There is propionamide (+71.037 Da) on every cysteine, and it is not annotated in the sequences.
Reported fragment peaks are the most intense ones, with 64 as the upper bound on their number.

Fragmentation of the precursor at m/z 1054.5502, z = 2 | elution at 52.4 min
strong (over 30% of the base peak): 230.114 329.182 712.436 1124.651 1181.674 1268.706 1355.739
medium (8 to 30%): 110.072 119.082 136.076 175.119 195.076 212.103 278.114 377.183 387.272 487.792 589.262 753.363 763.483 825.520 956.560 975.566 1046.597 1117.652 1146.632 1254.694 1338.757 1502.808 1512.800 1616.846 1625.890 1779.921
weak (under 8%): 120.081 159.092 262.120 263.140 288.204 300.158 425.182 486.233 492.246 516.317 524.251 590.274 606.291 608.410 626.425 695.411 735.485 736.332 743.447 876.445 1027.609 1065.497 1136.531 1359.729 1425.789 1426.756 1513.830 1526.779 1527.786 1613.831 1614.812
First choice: TQVYNFSSGPAMLPVEVLR - 99%
Mods: none
Theoretical neutral mass: 2107.0772 Da
Backbone bonds with an ion: 15 of 18
Neutral mass: 2107.086 Da
Stretches of unproven order: T1-Q2, P10-A11, P14-V15
Annotated peaks: 120.081: imm F, 136.076: imm Y, 175.119: y1+, 212.103: b2-H2O+, 230.114: b2+, 262.120: NF internal, 263.140: VY internal, 278.114: YN internal, 288.204: y2+, 329.182: b3+, 377.183: VYN internal, 387.272: y3+, 425.182: YNF internal, 492.246: b4+, 516.317: y4+, 524.251: VYNF internal, 589.262: b5-NH3+, 606.291: b5+, 695.411: y6-NH3+, 712.436: y6+, 736.332: b6-NH3+, 753.363: b6+, 825.520: y7+, 956.560: y8+, 1124.651: y10+, 1181.674: y11+, 1268.706: y12+, 1355.739: y13+, 1502.808: y14+, 1616.846: y15+, 1779.921: y16+

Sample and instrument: Proteolysis: trypsin. These spectra were measured on Q Exactive.